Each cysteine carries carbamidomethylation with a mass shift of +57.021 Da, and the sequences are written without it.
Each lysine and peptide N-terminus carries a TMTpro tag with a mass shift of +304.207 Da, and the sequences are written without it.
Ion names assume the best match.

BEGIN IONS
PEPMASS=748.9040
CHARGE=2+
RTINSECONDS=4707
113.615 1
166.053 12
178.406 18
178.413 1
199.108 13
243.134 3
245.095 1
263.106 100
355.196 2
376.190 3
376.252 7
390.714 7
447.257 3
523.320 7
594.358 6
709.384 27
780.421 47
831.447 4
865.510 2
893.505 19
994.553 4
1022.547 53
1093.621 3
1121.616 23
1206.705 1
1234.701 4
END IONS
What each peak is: 166.053 y1 +M[+15.9949] | 263.106 y2 +P | 376.190 y3 +I | 376.252 b1 +A | 523.320 b2 +F | 594.358 b3 +A | 709.384 b4 +D | 780.421 b5 +A | 893.505 b6 +L | 1022.547 b7 +E | 1121.616 b8 +V | 1234.701 b9 +I | 199.108 y2-CH4SO | 245.095 y2-H2O | 865.510 a6 | 994.553 a7 | 1093.621 a8 | 1206.705 a9 | 243.134 int(LE)
Match: AFADALEVIPM[+15.9949]
How sure: 99%
Mods: oxidation on M11 | Chemical formula: C62[13C]7H110N12[15N]2O20S | Precursor error: +1.2 ppm | Explained intensity: 90% | Cleavages seen: 10 of 10 | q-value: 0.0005 | Organism: Homo sapiens | Peptide ends: one end was not made by the enzyme

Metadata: The biological material was derived from Homo sapiens. The study tests whether degrading MDM2 (KTX-049, KT-253) activates p53 more potently than inhibiting it (DS-3032) in Merkel cell carcinoma. In this dataset, virus-positive MCC cell lines MKL-1 and WaGa were treated in triplicate with DMSO, KTX-049 or DS-3032 for 1 or 24 h. Their proteomes were profiled by TMT multiplexing, with each run being one fraction of a cell-line plex. Proteins were digested with trypsin. For these measurements the instrument was Orbitrap Fusion Lumos and fragmentation was done by HCD.